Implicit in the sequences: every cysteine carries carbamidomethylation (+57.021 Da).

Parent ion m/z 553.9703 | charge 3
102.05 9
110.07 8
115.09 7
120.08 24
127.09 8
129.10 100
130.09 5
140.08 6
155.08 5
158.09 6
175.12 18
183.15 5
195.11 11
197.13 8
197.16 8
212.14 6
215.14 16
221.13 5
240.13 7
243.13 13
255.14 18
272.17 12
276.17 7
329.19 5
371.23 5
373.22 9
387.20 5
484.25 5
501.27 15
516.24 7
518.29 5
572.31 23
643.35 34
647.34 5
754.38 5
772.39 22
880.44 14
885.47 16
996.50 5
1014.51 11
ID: KLEFKELEAAQTPR (confidence 99%)
Molecular formula: C74H122N20O23 | Calculated mass: 1658.8992 Da | Intensity explained: 55% | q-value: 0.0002 | Source protein: Lipoprotein (SCO1557, Q9L1C5) | Taxon: Streptomyces coelicolor | Neutral mass: 1658.889 Da | Order not shown by the fragments: K1-E3
Annotation: 102.05 is imm. E; 120.08 is imm. F; 158.09 is y1-NH3+; 175.12 is y1+; 215.14 is internal LE-CO; 243.13 is internal LE; 255.14 is y2-NH3+; 272.17 is y2+; 276.17 is internal FK; 371.23 is b3+; 373.22 is y3+; 484.25 is y4-NH3+; 501.27 is y4+; 518.29 is b4+; 572.31 is y5+; 643.35 is y6+; 754.38 is y7-H2O+; 772.39 is y7+; 885.47 is y8+; 996.50 is y9-H2O+; 1014.51 is y9+

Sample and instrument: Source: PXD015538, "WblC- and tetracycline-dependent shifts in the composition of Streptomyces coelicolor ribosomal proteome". Source species: Streptomyces coelicolor A3(2). YEME cultures treated with 0.25 µg/ml tetracycline for 2 h; 70S ribosomes purified by sucrose gradient, urea denatured, reduced, alkylated, trypsin digested, C18 cleaned; nanoLC C18 100 min gradient, Q Exactive HCD, label-free quantification in MaxQuant. The proteins were cleaved with trypsin. Instrument: Q Exactive; fragmentation: HCD.